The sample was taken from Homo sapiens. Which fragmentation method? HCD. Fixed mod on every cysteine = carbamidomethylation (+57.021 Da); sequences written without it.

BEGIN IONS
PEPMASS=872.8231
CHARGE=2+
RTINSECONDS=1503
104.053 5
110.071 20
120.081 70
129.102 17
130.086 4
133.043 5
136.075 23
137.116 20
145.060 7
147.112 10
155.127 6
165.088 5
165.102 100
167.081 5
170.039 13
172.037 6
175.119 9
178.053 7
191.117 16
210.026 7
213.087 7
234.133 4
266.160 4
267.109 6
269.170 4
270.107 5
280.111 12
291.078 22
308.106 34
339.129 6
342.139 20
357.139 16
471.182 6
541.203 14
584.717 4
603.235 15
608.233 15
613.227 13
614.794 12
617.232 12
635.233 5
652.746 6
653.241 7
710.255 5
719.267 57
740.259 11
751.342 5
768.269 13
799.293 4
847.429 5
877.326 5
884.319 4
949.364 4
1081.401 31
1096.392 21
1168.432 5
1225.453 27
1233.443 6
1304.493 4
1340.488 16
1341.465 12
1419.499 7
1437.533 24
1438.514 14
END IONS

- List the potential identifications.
  FCPDGSPSECHEHAD
Confidence: confident, 99%

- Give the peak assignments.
  342.14 y3, 471.18 y4, 608.23 y5, 768.27 y6, 1081.40 y9, 541.20 y9++, 1168.43 y10, 584.72 y10++, 1225.45 y11, 613.23 y11++, 1340.49 y12, 1437.53 y13, 719.27 y13++, 799.29 y14++, 308.11 b2, 1419.50 y13-H2O, 710.26 y13-H2O++, 280.11 a2, 145.06 GS internal, 213.09 PD internal, 267.11 HE internal, 270.11 PDG internal, 357.14 PDGS internal, 110.07 Imm-H, 120.08 Imm-F, 133.04 Imm-C(cam)

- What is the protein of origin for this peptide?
  Cartilage oligomeric matrix protein (COMP, P49747), residues 228 to 242.

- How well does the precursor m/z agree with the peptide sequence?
  m/z calculated: 872.8199. Resulting error: +3.6 ppm.